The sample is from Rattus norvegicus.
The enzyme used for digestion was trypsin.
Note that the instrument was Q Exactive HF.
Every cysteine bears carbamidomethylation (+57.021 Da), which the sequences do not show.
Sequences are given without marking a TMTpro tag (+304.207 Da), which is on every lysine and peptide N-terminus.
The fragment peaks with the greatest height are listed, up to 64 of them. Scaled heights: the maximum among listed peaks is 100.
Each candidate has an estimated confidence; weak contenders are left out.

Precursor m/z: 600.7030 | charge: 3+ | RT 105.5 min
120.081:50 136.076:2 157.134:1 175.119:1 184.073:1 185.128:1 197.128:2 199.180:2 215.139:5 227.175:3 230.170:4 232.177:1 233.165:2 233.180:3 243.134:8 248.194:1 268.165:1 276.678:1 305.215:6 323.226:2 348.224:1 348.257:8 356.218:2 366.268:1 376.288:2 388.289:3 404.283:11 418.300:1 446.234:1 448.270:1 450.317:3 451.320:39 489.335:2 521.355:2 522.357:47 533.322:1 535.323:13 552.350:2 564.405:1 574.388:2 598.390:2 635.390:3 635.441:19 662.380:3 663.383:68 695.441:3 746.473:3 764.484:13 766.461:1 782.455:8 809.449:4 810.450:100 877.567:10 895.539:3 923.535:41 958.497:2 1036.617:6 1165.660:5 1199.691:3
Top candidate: VMQFILELAK - high
Modified residues: only the fixed ones | Monoisotopic mass: 1799.0876 Da | Bonds covered: 9 of 9 | Protein match: Hsp90 co-chaperone Cdc37 (Cdc37, Q63692) | Protein positions: 216-225 | Observed mass: 1799.087 Da | Cleavage: one end was not made by the enzyme
Assignments: 120.081 -> F immonium; 157.134 -> internal-LA-CO; 185.128 -> internal-LA; 199.180 -> internal-IL-CO; 215.139 -> internal-LE-CO; 227.175 -> internal-IL; 243.134 -> internal-LE; 305.215 -> intact tag; 356.218 -> internal-ILE; 376.288 -> a1; 404.283 -> b1; 451.320 -> y1; 522.357 -> y2; 535.323 -> b2; 635.390 -> a3; 635.441 -> y3; 663.383 -> b3; 746.473 -> y4-H2O; 764.484 -> y4; 782.455 -> a4; 810.450 -> b4; 877.567 -> y5; 895.539 -> a5; 923.535 -> b5; 1036.617 -> b6; 1165.660 -> b7